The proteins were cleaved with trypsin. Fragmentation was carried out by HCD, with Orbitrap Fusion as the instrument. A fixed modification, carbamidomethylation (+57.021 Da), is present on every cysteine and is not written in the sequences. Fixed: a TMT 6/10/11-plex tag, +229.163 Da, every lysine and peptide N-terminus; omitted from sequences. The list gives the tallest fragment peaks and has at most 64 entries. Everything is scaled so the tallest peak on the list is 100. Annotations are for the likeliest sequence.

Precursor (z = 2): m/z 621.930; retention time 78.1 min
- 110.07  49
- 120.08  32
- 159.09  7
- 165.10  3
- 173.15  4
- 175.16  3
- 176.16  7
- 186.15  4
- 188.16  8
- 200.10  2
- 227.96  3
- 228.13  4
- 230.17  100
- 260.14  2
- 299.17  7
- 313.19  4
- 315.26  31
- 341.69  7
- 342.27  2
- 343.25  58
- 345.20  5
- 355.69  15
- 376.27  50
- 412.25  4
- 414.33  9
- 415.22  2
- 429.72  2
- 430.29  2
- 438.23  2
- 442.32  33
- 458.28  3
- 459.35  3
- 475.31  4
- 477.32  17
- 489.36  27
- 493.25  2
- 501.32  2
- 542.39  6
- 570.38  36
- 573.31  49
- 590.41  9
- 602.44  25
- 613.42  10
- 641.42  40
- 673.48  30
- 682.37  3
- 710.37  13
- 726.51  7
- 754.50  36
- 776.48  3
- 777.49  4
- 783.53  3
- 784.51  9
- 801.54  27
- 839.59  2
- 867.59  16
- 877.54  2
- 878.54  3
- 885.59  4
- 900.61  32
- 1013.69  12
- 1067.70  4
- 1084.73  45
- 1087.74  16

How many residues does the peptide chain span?
7 residues in total.

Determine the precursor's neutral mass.
1241.845 Da; that is (m/z − 1.00728) times 2.

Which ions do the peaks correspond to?
376.27 is y1 +K, 489.36 is y2 +L, 602.44 is y3 +L, 673.48 is y4 +A, 801.54 is y5 +Q, 900.61 is y6 +V, 343.25 is b1 +L, 442.32 is b2 +V, 570.38 is b3 +Q, 641.42 is b4 +A, 754.50 is b5 +L, 867.59 is b6 +L, 784.51 is y5-NH3, 315.26 is a1, 414.33 is a2, 542.39 is a3, 726.51 is a5, 839.59 is a6, 613.42 is precursor-NH3^2+, 200.10 is int(QA), 228.13 is int(VQ), 299.17 is int(VQA), 313.19 is int(QAL), 412.25 is int(VQAL), 230.17 is whole tag

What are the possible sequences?
1. LVQALLK - 90%
2. IVQAIIK - 10%
The I/L forms fit the peaks equally well.

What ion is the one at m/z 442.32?
The ion b2 accounts for m/z 442.32: the first 2 residues (LV), charge 1+.

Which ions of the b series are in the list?
b1, b2, b3, b4, b5 and b6.

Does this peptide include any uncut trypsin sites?
Zero.